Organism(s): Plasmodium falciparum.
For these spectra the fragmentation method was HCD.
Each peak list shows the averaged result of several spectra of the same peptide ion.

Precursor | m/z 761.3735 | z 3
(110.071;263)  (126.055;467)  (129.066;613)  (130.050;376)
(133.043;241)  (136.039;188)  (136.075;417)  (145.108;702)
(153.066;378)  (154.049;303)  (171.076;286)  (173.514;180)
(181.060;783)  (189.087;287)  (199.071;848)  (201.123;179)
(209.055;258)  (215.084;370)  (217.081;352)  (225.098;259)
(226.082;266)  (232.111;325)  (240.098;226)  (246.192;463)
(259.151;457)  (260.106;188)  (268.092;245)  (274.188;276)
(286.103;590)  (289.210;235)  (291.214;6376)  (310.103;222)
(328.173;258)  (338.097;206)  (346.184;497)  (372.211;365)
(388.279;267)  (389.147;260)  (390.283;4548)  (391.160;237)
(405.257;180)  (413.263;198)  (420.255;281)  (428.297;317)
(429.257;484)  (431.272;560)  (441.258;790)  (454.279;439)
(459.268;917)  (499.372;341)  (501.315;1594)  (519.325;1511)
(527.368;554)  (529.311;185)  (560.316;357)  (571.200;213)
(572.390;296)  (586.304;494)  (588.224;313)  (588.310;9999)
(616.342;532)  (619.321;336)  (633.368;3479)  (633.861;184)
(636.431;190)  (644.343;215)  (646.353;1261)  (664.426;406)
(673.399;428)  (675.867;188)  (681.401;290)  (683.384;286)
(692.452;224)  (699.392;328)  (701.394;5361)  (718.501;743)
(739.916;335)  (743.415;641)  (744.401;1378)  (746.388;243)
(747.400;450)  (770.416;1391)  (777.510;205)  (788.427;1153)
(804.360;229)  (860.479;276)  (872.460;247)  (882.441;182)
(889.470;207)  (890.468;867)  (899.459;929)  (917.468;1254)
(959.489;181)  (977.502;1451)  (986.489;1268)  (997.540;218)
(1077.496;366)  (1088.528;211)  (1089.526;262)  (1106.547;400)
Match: [iTRAQ4plex]-NSIEISEC[Carbamidomethyl]VESEQNEVK[iTRAQ4plex] [confident, 99%]
Formula: C88[13C]6H156N24[15N]2O37S
Monoisotopic mass: 2281.0987 Da
Intensity explained: 72%
Bonds covered: 15 of 16
Protein: Surface protein P113 (P113, Q8ILP3)
Stretches of unproven order: E12-Q13
Identified fragments:
* 133.043 = imm. C(cam)
* 145.108 = cleaved tag
* 189.087 = internal SE-CO
* 199.071 = internal SE-H2O
* 201.123 = internal SI
* 217.081 = internal SE
* 232.111 = internal C[Carbamidomethyl]V-CO
* 259.151 = b1
* 260.106 = internal C[Carbamidomethyl]V
* 274.188 = y1-NH3
* 291.214 = y1
* 328.173 = b2-H2O
* 346.184 = b2
* 372.211 = y5-H2O²⁺
* 389.147 = internal EC[Carbamidomethyl]V
* 390.283 = y2
* 431.272 = a3
* 441.258 = b3-H2O
* 459.268 = b3
* 501.315 = y3-H2O
* 519.325 = y3
* 560.316 = a4
* 588.310 = b4
* 616.342 = y4-NH3
* 633.368 = y4
* 673.399 = a5
* 683.384 = b5-H2O
* 701.394 = b5
* 743.415 = y5-H2O
* 744.401 = y5-NH3
* 770.416 = b6-H2O
* 788.427 = b6
* 872.460 = y6-H2O
* 889.470 = a7
* 890.468 = y6
* 899.459 = b7-H2O
* 917.468 = b7
* 959.489 = y7-H2O
* 977.502 = y7
* 1077.496 = b8
* 1088.528 = y8-H2O
* 1089.526 = y8-NH3
* 1106.547 = y8